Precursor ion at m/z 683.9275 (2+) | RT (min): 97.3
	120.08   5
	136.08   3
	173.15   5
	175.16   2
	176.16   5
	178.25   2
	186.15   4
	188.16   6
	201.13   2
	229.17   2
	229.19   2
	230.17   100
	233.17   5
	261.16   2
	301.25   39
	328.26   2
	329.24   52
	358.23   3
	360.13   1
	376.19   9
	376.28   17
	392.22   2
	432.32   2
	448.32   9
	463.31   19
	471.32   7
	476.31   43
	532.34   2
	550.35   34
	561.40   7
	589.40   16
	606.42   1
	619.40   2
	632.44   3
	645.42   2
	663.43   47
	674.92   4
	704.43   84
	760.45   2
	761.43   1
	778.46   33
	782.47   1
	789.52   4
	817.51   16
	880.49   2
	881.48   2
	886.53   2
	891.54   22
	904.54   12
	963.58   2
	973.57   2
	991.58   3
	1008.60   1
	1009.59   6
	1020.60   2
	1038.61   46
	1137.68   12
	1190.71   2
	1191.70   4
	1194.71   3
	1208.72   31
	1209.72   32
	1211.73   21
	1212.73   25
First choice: (tmt)-VFIDISSK(tmt)
Estimated confidence: 99%
Mods: a TMT 6/10/11-plex tag on the N-terminus and a TMT 6/10/11-plex tag on K8
Theoretical neutral mass: 1365.8273 Da
Error: +9.6 ppm
Explained intensity: 77%
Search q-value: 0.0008
Taxon: Desulfitobacterium hafniense
Observed mass: 1365.840 Da
Peak assignments: intact tag at 230.17; b4 at 704.43; b1 at 329.24; y4 at 663.43; y7 at 1038.61; b2 at 476.31; a1 at 301.25; y3 at 550.35; y5 at 778.46; y6 at 891.54; y2 at 463.31; y1 at 376.28; b5 at 817.51; b3 at 589.40; b6 at 904.54; a2 at 448.32; internal-FID at 376.19; a3 at 561.40; imm F at 120.08; internal-FI-CO at 233.17; parent-H2O++ at 674.92; a5 at 789.52; b7 at 991.58; b7-H2O at 973.57; y7-H2O at 1020.60; internal-FI at 261.16; y3-H2O at 532.34; y4-H2O at 645.42; b6-H2O at 886.53; internal-IS at 201.13; y5-H2O at 760.45; a7 at 963.58; y5-NH3 at 761.43

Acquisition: This sample is of Desulfitobacterium hafniense DCB-2 origin. The proteins were cleaved with trypsin. Run on Orbitrap Fusion Lumos, fragmented with HCD.